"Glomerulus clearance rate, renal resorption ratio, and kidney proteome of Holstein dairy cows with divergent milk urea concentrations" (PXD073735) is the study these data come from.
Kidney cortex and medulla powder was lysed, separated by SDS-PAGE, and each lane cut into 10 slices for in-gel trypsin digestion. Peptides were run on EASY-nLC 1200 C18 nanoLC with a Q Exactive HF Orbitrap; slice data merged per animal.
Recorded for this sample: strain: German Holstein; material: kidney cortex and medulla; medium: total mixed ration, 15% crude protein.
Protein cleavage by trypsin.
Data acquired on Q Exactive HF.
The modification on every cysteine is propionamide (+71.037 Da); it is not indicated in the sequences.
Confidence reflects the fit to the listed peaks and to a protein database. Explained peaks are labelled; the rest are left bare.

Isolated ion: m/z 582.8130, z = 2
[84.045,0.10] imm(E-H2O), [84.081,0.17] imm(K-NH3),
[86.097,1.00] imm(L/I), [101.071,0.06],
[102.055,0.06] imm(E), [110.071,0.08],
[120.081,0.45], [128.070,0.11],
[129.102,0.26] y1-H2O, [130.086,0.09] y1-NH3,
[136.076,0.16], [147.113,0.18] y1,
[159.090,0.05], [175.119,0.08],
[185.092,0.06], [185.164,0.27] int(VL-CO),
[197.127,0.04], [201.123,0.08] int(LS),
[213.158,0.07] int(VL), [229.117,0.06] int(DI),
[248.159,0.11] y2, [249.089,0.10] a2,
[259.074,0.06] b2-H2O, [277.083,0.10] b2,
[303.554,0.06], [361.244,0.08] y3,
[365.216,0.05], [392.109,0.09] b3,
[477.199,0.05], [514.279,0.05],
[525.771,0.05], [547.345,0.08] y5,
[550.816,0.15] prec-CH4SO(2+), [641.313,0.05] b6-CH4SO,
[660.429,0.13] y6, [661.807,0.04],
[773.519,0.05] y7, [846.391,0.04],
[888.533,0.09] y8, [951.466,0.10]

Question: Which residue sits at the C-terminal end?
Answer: K = lysine.

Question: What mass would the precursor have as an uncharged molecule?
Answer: Result 1163.611 Da; calc: (m/z − 1.00728) × 2.

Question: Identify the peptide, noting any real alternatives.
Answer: M[+15.9949]EDILSVLTK
Confidence: 99%

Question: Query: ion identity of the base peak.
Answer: What appears at m/z 86.097 is imm(L/I), namely the immonium ion of leucine or isoleucine.

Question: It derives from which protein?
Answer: ATP-dependent RNA helicase (DDX31, A0AAA9RRF7), residues 557 to 566.

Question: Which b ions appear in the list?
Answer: b2 and b3.

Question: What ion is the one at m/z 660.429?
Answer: At m/z 660.429: y6, corresponding to the last 6 residues (LSVLTK), charge 1+.